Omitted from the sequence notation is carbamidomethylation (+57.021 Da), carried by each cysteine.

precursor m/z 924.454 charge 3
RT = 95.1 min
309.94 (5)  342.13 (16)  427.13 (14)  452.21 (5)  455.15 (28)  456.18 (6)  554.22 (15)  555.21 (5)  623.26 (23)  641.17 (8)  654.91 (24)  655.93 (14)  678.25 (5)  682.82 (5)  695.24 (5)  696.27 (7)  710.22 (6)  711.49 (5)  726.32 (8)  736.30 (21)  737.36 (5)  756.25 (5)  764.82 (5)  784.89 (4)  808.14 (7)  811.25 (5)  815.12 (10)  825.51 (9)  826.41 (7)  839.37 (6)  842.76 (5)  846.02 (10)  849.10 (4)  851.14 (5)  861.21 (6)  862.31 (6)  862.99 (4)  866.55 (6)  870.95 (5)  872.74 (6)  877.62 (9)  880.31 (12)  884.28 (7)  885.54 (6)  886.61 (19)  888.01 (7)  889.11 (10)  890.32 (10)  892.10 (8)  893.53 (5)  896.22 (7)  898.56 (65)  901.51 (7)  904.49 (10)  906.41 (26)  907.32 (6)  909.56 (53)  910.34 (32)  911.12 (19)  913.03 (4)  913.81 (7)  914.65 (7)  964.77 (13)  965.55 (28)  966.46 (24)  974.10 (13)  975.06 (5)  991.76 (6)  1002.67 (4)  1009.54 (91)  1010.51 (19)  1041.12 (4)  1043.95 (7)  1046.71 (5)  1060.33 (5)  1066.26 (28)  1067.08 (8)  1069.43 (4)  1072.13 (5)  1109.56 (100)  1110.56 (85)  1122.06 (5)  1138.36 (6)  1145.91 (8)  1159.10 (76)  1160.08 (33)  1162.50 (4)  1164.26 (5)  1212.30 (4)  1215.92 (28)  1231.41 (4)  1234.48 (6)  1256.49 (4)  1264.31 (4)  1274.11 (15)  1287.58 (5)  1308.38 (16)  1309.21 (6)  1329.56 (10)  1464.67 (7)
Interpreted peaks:
mz,ion
696.27,y5
890.32,y7 +GH
1308.38,y11
654.91,y11^2
711.49,y12^2 +I
909.56,y15^2 +PHY
974.10,y16^2 +Q
1009.54,y17^2 +A
1066.26,y18^2 +I
1109.56,y19^2 +S
1159.10,y20^2 +V
1215.92,y21^2 +L
1329.56,y23^2 +LD
342.13,b3 +[Acetyl]-ALD
455.15,b4 +L
554.22,b5 +V
641.17,b6 +S
825.51,b8 +IA
678.25,y5-18
623.26,b6-18
736.30,b7-18
427.13,a4
726.32,a7
456.18,b4 iso1
555.21,b5 iso1
737.36,b7-18 iso1
1309.21,y11 iso1
Candidates:
1) [Acetyl]-ALDLVSIAQPHYIPGYTGHCPEYK: 99%
Mods: acetylation on the N-terminus | Formula: C127H187N31O37S | Calculated mass: 2770.3425 Da | Matched intensity: 46% | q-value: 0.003 | Neutral mass: 2770.340 Da | Stretches of unproven order: L2-D3, P10-Y12, P14-T17, G18-H19, C20-K24

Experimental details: Material from Pieris rapae rapae was analysed. Sample details: health: wild-caught adult male. The peptides result from digestion with trypsin. Tandem mass spectra were obtained on Orbitrap Fusion Lumos by means of CID fragmentation. Low-resolution MS/MS; allow 0.5 m/z on fragment masses.